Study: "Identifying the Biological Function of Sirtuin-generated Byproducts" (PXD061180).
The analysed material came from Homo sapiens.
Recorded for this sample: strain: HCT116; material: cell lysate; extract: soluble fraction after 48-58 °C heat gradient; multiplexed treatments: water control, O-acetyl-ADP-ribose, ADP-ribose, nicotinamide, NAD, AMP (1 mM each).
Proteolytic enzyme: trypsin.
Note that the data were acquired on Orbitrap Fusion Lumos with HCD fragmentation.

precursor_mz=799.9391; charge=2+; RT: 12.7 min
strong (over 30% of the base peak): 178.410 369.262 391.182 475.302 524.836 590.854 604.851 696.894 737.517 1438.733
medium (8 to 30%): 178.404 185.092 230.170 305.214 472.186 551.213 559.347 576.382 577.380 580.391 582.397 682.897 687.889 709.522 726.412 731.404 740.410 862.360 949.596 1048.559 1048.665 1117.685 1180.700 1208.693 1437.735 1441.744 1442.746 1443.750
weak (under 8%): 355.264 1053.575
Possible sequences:
1. [+304.2071]-K[+304.2071]PDVC[+57.0215]PSST: 0.99
Modified residues: a TMTpro tag on the N-terminus, a TMTpro tag on K1 and carbamidomethylation on C5
Precursor mass error: +0.3 ppm
Matched intensity: 49%
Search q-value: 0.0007
Source protein: Gamma-interferon-inducible lysosomal thiol reductase (IFI30, P13284)
Location: 233-241
Peptide ends: one end was not made by the enzyme
Ions assigned:
int. PS 185.09
tag ion 305.21
y4 391.18
int. PDVC[+57.0215] 472.19
b4 2+ 524.84
y5 551.21
b5 2+ 604.85
b7-H2O 2+ 687.89
b7 2+ 696.89
a1 709.52
b8-H2O 2+ 731.40
b1 737.52
b8 2+ 740.41
y8 862.36
b3 949.60
b4 1048.67
a5 1180.70
b5 1208.69